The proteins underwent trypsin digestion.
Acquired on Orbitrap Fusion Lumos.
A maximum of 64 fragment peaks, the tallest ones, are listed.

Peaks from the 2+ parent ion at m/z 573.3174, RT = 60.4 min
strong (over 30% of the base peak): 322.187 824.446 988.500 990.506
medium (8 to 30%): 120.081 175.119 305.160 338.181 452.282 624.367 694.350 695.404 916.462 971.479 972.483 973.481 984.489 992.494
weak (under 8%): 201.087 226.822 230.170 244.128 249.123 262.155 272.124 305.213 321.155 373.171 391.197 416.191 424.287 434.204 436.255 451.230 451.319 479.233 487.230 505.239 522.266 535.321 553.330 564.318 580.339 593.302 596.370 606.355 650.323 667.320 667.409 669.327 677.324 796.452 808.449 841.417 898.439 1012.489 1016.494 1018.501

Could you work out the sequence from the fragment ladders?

Neutral precursor mass: 1144.620 Da, from m/z 573.3174 at charge 2+.

Stepping through the y ions from the C-terminus, beginning from water plus a proton (19.018):
y1 175.119: +156.101 = R
y2 322.187: +147.068 = F
y3 451.230: +129.043 = E
y4 522.266: +71.036 = A
y5 593.302: +71.036 = A
y6 694.350: +101.048 = T
From the last y ion to the intact peptide (MH+): 451.28 = F with the terminal +304.21

b fragments, read from the N-terminus, starting with one proton (1.007):
b1 452.282: +451.275 = F with the terminal +304.21
b2 553.330: +101.048 = T
b3 624.367: +71.037 = A
b4 695.404: +71.037 = A
b5 824.446: +129.042 = E
MH+ less water exceeds the last b ion by 303.17, corresponding to a gap that could be F + R

The spectrum is assigned to (+304.21)-FTAAEFR, calculated mass 1144.620 Da.

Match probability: 0.99
Ion assignments: 120.081 imm F, 175.119 y1, 244.128 int. TAA, 272.124 int. AAE, 305.160 y2-NH3, 305.213 whole tag, 322.187 y2, 373.171 int. TAAE, 424.287 a1, 434.204 y3-NH3, 451.230 y3, 452.282 b1, 505.239 y4-NH3, 522.266 y4, 535.321 b2-H2O, 553.330 b2, 593.302 y5, 596.370 a3, 606.355 b3-H2O, 624.367 b3, 667.409 a4, 677.324 y6-NH3, 694.350 y6, 695.404 b4, 796.452 a5, 824.446 b5